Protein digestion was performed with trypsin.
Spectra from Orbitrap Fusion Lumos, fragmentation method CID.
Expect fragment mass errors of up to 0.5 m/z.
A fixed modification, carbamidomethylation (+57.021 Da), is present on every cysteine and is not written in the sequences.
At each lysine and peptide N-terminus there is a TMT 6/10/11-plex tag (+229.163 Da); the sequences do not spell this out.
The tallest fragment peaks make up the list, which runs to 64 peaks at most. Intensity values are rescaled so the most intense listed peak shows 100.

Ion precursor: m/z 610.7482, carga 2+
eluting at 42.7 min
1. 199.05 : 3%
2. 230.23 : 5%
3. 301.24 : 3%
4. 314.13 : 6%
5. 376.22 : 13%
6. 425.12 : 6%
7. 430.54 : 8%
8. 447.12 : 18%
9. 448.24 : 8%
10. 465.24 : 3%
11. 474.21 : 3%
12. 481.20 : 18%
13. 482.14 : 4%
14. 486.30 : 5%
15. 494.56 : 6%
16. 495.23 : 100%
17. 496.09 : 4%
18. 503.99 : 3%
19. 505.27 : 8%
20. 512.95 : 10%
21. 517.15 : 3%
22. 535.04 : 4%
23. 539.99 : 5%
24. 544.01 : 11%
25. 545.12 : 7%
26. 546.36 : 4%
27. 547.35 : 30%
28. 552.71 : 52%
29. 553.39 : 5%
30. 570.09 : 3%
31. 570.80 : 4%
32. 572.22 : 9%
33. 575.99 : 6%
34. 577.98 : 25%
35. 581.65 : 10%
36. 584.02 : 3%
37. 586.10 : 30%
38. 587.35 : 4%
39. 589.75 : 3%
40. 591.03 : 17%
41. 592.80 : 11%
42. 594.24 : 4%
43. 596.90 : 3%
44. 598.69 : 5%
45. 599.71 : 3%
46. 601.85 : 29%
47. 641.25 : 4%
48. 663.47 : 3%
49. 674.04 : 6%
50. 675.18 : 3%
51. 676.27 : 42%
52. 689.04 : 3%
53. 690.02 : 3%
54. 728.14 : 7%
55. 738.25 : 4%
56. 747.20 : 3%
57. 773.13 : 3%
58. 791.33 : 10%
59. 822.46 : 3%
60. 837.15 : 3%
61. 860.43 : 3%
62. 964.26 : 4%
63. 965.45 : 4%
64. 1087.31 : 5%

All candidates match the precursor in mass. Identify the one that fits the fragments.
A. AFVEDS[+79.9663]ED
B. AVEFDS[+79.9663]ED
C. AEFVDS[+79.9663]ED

A

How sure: very strong, 99%
Fragment matches: b1 (301.24); y4-H3PO4 (447.12); b2 (448.24); b7-H3PO4++ (495.23); b3 (547.35); prec-H2O++ (601.85); b4 (676.27); y6 (773.13); b5 (791.33); b6-H3PO4 (860.43)